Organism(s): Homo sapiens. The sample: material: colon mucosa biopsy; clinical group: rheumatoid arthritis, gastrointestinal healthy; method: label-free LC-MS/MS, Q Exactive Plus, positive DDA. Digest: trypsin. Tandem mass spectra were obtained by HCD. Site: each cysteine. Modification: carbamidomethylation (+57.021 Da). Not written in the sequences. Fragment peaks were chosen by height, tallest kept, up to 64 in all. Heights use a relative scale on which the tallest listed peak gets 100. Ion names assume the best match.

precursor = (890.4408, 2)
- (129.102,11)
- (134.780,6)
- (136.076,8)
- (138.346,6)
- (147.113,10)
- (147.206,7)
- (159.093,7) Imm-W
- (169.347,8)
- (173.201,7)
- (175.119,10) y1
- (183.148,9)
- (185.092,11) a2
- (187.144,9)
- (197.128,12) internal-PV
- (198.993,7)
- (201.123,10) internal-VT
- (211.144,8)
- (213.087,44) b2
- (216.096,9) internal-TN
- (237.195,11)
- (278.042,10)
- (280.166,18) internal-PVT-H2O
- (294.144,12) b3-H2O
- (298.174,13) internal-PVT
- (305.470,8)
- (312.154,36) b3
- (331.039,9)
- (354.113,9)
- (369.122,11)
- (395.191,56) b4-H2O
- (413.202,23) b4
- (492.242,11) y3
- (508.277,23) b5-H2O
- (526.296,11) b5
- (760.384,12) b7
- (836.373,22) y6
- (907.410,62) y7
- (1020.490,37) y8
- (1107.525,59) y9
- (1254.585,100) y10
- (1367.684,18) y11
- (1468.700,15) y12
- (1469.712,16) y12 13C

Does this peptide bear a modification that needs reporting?
Yes, the peptide is modified: deamidation on N1.

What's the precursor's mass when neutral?
Neutral mass: 1778.867 Da; formula: (m/z − 1.00728) × 2.

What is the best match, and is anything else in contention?
1. N[Deamidated]PVTIFSLATNEMWR, probability 0.99

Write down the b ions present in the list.
b2, b3, b4, b5 and b7.

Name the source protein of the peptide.
Single-stranded DNA-binding protein, mitochondrial (SSBP1, Q04837), residues 52 to 66.

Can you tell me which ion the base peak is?
The annotation at m/z 1254.585 is y10, which stands for the last 10 residues (FSLATNEMWR), charge 1+.